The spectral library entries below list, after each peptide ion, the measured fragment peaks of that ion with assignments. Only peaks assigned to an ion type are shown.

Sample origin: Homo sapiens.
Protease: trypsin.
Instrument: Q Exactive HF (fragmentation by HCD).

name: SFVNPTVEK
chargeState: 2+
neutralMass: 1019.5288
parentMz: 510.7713
moz: [120.081, 129.102, 130.086, 147.113, 207.113, 235.108, 258.145, 276.156, 375.224, 427.218, 476.273, 555.312, 573.325, 687.368, 786.437]
height: [656, 400, 141, 244, 999, 369, 64, 60, 75, 57, 38, 36, 378, 225, 237]
label: ["Imm-F", "y1-H2O", "y1-NH3", "y1", "a2", "b2", "y2-H2O", "y2", "y3", "internal PTVE", "y4", "y5-H2O", "y5", "y6", "y7"]
Assignment confidence: secure

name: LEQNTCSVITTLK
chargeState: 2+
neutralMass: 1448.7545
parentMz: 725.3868
moz: [129.102, 130.086, 147.113, 215.139, 243.134, 260.197, 353.183, 361.244, 371.193, 462.292, 575.376, 595.315, 674.444, 761.477, 864.486, 965.540, 1062.553, 1079.578, 1190.610, 1207.636]
height: [999, 337, 677, 995, 804, 197, 113, 268, 181, 643, 528, 872, 170, 623, 784, 522, 160, 589, 305, 295]
label: ["y1-H2O", "y1-NH3", "y1", "a2", "b2", "y2", "b3-H2O", "y3", "b3", "y4", "y5", "y11-H2O 2+", "y6", "y7", "y8", "y9", "y10-NH3", "y10", "y11-NH3", "y11"]
Assignment confidence: secure